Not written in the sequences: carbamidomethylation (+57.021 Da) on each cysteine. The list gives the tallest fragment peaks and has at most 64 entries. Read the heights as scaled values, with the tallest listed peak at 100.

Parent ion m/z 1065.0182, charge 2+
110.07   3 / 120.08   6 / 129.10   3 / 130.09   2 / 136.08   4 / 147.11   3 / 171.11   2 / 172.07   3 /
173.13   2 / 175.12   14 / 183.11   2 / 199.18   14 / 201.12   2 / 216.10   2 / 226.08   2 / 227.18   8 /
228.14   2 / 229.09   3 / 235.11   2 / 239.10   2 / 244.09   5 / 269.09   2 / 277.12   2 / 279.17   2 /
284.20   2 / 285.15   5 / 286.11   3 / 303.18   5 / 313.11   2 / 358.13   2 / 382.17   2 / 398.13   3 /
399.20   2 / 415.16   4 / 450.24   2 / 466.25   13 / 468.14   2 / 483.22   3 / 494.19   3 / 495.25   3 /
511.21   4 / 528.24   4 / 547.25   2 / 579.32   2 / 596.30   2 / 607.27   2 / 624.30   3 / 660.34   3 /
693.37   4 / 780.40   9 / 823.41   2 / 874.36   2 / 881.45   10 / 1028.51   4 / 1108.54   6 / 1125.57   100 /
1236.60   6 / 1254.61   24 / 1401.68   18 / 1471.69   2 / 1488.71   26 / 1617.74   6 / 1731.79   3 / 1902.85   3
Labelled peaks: 175.12 = y1 +R, 303.18 = y2 +Q, 579.32 = y4 +IY, 693.37 = y5 +N, 780.40 = y6 +S, 881.45 = y7 +T, 1028.51 = y8 +F, 1125.57 = y9 +P, 1254.61 = y10 +E, 1401.68 = y11 +F, 1488.71 = y12 +S, 1617.74 = y13 +E, 1731.79 = y14 +N, 1902.85 = y16 +GN, 227.18 = b2 +IL, 284.20 = b3 +G, 1108.54 = y9-NH3, 1236.60 = y10-H2O, 1471.69 = y12-NH3, 495.25 = b5-NH3, 624.30 = b6-NH3, 199.18 = a2, 171.11 = internal-LG, 172.07 = internal-GN, 216.10 = internal-NE-CO, 226.08 = internal-NE-H2O, 228.14 = internal-NI, 229.09 = internal-NN, 235.11 = internal-SF, 244.09 = internal-NE, 277.12 = internal-FE, 285.15 = internal-LGN, 286.11 = internal-GNN, 358.13 = internal-NNE, 399.20 = internal-LGNN, 415.16 = internal-GNNE, 547.25 = internal-PFTSN, 660.34 = internal-PFTSNI, 120.08 = immonium F, 136.08 = immonium Y
Rank 1: ILGNNESFEPFTSNIYQR
Confidence: 99%
Mods: none
Monoisotopic mass: 2128.0225 Da
Precursor error: -0.3 ppm
Matched intensity: 82%
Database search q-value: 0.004
Neutral mass: 2128.022 Da
Termini: one end was not made by the enzyme
Order not fixed by the main ion series: I15-Y16

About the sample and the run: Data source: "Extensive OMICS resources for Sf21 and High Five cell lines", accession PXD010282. Species in the dataset: Spodoptera frugiperda and Trichoplusia ni. Recorded for this sample: strain: Sf21; material: cells; extract: tryptic peptides, high pH reversed-phase prefractionated; method: MaxQuant Andromeda peak list, HCD FTMS. Protease used: trypsin. Peaks come from MaxQuant's processed lists, in which most multiply charged fragments are given as 1+.